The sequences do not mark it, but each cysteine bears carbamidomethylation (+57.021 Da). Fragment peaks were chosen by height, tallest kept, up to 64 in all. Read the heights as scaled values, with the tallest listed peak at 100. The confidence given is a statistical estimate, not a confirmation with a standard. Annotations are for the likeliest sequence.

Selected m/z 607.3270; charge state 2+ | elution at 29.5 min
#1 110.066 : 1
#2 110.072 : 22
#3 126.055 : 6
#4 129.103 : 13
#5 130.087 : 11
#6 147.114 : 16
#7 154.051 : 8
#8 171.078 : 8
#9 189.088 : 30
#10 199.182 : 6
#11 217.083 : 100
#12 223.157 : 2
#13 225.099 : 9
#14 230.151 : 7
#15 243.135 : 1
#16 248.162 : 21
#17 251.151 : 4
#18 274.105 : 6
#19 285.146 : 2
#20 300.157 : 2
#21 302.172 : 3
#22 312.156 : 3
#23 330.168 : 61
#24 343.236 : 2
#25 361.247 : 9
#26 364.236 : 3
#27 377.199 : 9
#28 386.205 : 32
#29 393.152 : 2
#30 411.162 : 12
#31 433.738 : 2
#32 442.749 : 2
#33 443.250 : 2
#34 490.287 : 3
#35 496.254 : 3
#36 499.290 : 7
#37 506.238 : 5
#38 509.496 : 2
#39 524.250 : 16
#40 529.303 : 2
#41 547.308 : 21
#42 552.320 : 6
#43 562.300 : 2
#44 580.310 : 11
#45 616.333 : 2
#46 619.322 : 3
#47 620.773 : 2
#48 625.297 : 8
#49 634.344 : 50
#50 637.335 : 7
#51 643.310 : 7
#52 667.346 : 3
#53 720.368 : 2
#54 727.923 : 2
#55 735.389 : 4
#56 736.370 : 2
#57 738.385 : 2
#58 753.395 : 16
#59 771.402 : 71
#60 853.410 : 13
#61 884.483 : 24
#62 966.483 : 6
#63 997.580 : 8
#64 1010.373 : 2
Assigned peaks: y1 +K = 147.114, y2 +T = 248.162, y3 +L = 361.247, y4 +E = 490.287, y5 +G = 547.308, y6 +S = 634.344, y7 +H = 771.402, y7^2+ = 386.205, y8 +I = 884.483, y8^2+ = 442.749, y9 +L = 997.580, y9^2+ = 499.290, b2 +SE = 217.083, b3 +L = 330.168, b4 +I = 443.250, b5 +H = 580.310, b6 +S = 667.346, b8 +GE = 853.410, b9 +L = 966.483, y1-H2O = 129.103, y1-NH3 = 130.087, y2-H2O = 230.151, y3-H2O = 343.236, y5-H2O = 529.303, y6-H2O = 616.333, y7-H2O = 753.395, y7-H2O^2+ = 377.199, y8-H2O^2+ = 433.738, b3-H2O = 312.156, b5-H2O = 562.300, a2 = 189.088, a3 = 302.172, a5 = 552.320, internal-IH-CO = 223.157, internal-HS = 225.099, internal-EL = 243.135, internal-IH = 251.151, internal-SGE = 274.105, internal-GEL = 300.157, internal-LIH = 364.236, internal-HSGE = 411.162, Imm-H = 110.072
Best candidate: SELIHSGELTK (near certain)
PTMs: none
Theoretical neutral mass: 1212.6350 Da
Precursor error: +3.6 ppm
Taxon: Homo sapiens
Neutral mass: 1212.639 Da

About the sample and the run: This sample is of Homo sapiens origin. Note that fragmentation was by HCD.